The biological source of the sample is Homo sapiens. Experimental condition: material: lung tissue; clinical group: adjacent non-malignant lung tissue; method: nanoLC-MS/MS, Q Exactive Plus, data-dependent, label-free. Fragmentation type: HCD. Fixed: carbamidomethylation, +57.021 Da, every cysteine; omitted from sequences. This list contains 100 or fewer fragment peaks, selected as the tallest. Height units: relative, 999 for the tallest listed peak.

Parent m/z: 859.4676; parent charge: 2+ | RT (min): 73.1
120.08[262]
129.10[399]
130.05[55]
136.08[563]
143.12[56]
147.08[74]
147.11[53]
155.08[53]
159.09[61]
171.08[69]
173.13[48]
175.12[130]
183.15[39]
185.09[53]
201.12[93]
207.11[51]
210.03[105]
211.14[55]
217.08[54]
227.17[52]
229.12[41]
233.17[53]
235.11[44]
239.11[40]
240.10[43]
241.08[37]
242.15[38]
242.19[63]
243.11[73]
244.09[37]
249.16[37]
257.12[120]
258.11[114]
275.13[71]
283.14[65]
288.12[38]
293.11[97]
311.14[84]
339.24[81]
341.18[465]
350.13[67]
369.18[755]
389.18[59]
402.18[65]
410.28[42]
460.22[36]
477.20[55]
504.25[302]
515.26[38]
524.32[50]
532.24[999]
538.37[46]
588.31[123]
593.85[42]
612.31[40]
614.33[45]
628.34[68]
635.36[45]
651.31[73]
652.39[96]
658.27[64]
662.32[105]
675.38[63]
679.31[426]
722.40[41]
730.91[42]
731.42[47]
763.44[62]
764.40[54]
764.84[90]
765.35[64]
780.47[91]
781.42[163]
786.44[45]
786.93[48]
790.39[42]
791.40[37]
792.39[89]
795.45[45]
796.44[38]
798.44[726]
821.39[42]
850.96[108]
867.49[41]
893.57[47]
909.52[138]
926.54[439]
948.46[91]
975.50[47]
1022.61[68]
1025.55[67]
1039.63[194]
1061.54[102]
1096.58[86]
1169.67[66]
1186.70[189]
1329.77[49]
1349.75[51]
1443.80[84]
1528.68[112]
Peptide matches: {"[Gln->pyro-Glu]-QSGLYFIKPLKANQQ": "near certain"}
Modifications: cyclisation to pyroglutamate on the N-terminus | Molecular formula: C80H124N20O22 | Explained intensity: 67% | Cleavages seen: 10 of 14 | From protein: Fibrinogen gamma chain (FGG, P02679) | Protein positions: 189-203 | Species: Homo sapiens | Stretches of unproven order: Q1-L4, P9-L10
Identified fragments: imm. F 120.08 | y1-17 130.05 | imm. Y 136.08 | y1 147.08 | a2 171.08 | internal PL-28 183.15 | internal PL 211.14 | internal IK 242.19 | internal NQ 243.11 | y2-18 257.12 | y2-17 258.11 | y2 275.13 | internal YF-28 283.14 | internal YF 311.14 | internal IKP 339.24 | a4 341.18 | b4 369.18 | y3 389.18 | internal PLKA 410.28 | y4 460.22 | a5 504.25 | internal PLKAN 524.32 | b5 532.24 | y5 588.31 | y10^2 593.85 | a6 651.31 | y11^2 675.38 | b6 679.31 | b13^2 722.40 | a7 764.40 | y7-17 781.42 | b14^2 786.44 | b7 792.39 | y7 798.44 | parent-17^2 850.96 | y8-17 909.52 | y8 926.54 | y9 1039.63 | y10-17 1169.67 | y10 1186.70 | b12 1329.77 | y11 1349.75 | b13 1443.80